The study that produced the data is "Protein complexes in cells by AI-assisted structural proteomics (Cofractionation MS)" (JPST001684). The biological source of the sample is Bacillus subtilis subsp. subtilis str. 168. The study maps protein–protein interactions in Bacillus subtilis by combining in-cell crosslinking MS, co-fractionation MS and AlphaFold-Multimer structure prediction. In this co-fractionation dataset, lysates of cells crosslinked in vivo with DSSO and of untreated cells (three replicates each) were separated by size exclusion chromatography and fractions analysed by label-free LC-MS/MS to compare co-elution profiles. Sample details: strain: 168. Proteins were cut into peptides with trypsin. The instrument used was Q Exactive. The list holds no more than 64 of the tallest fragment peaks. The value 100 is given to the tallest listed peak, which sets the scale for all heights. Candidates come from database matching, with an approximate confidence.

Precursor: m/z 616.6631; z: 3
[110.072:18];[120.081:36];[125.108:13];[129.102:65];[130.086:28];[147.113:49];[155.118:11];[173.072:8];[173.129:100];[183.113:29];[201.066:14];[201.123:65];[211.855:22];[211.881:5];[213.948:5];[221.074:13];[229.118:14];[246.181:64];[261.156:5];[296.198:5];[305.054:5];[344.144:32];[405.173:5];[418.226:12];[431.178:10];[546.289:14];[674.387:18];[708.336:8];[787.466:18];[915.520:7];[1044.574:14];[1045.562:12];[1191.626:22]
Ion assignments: [(147.113, "y_1"), (246.181, "y_2"), (418.226, "y_4"), (546.289, "y_5"), (674.387, "y_6"), (787.466, "y_7"), (915.520, "y_8"), (1044.574, "y_9"), (1191.626, "y_10"), (201.123, "b_2"), (129.102, "y_1-18"), (130.086, "y_1-17"), (183.113, "b_2-18"), (296.198, "b_3-18"), (173.129, "a_2"), (229.118, "internal-LD"), (344.144, "internal-LDD"), (405.173, "internal-FEQ"), (431.178, "internal-SLDD"), (120.081, "imm(F)")]
Ranking: {"LSLDDLFEQIKQGDVK": "99%"}
Elemental formula: C82H134N20O28
Calculated mass: 1846.9676 Da
Error: -0.1 ppm
Intensity explained: 81%
Backbone bonds with an ion: 10 of 15
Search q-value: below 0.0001
From protein: Translation initiation factor IF-2 (infB, P17889)
Protein's organism: Bacillus subtilis
Measured neutral mass: 1846.967 Da
Residues the ladder does not order: L1-S2, L3-L6, G13-D14